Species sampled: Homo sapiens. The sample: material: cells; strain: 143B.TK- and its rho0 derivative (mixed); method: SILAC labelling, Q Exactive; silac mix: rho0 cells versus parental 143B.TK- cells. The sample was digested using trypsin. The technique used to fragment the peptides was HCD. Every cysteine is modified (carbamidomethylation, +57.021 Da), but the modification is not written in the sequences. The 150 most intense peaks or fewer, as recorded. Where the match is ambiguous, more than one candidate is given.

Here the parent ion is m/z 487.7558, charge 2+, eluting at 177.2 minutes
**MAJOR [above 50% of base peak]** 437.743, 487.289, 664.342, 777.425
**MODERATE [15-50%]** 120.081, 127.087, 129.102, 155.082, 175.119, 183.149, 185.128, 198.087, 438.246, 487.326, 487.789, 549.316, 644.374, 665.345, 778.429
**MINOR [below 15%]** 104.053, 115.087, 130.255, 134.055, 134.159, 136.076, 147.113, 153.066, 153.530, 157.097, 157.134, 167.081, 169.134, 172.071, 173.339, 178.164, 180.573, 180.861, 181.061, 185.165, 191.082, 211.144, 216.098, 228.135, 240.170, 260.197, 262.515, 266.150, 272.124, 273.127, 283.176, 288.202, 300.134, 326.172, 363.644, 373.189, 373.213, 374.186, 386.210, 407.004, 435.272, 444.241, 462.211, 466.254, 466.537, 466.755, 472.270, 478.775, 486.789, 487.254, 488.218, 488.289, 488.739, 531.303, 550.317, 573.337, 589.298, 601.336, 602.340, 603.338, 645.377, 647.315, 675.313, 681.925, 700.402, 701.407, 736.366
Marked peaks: 175.119 -> y1 +R, 288.202 -> y2 +L, 435.272 -> y3 +F, 549.316 -> y4 +N, 664.342 -> y5 +D, 777.425 -> y6 +L, 437.743 -> y7++ +P, 198.087 -> b2 +(+43.01)-GP, 531.303 -> y4-H2O, 647.315 -> y5-NH3, 283.176 -> a3, 183.149 -> PL-CO internal, 211.144 -> PL internal, 326.172 -> PLD internal, 120.081 -> imm(F), 438.246 -> y7++ 13C, 550.317 -> y4 13C, 665.345 -> y5 13C, 778.429 -> y6 13C
Leading candidate: (+43.01)-GPLDNFLR
Reliability: 0.99
Modifications: carbamylation on the N-terminus; Molecular formula: C43H67N13O13; Calculated mass: 973.4981 Da; Precursor error: -1.1 ppm; Explained intensity: 46%; Cleavages seen: 7 of 7; Source protein: Chromatin assembly factor 1 subunit A (CHAF1A, Q13111); Protein positions: 96-103; Taxon: Homo sapiens; Precursor neutral mass: 973.497 Da